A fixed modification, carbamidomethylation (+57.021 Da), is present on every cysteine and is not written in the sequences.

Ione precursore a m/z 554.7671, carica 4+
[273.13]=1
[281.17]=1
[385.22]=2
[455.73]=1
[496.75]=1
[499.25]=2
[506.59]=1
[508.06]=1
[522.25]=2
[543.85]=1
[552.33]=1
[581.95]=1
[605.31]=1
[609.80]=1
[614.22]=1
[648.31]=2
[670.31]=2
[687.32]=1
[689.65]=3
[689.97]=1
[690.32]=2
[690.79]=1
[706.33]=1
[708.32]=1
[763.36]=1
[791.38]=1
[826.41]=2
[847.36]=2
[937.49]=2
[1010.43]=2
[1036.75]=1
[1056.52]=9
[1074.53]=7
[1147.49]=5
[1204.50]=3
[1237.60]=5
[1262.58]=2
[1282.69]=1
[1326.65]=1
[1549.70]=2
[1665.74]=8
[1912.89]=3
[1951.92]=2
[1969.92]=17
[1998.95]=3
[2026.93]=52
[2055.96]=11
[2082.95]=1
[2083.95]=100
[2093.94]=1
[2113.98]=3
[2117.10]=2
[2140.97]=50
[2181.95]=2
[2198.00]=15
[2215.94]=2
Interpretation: MGPAMGPALGAGIERMGLAMGGGGG (35%) / something else (65%)
Observed mass: 2215.039 Da
Fragment matches: 687.32 (y16-NH3(2+)), 1262.58 (y14), 1912.89 (b20), 1951.92 (b21-H2O), 1969.92 (b21), 1998.95 (a22), 2026.93 (b22), 2055.96 (a23), 2083.95 (b23), 2140.97 (b24)

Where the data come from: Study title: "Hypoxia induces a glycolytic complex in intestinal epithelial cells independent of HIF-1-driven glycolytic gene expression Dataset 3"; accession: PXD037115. The sample was obtained from Homo sapiens. Sample conditions: strain: Caco-2; material: cells. The digestion used trypsin. Spectra were acquired on Q Exactive. These are deconvoluted peaks, so an ion of higher charge, the precursor included, can appear at its 1+ m/z.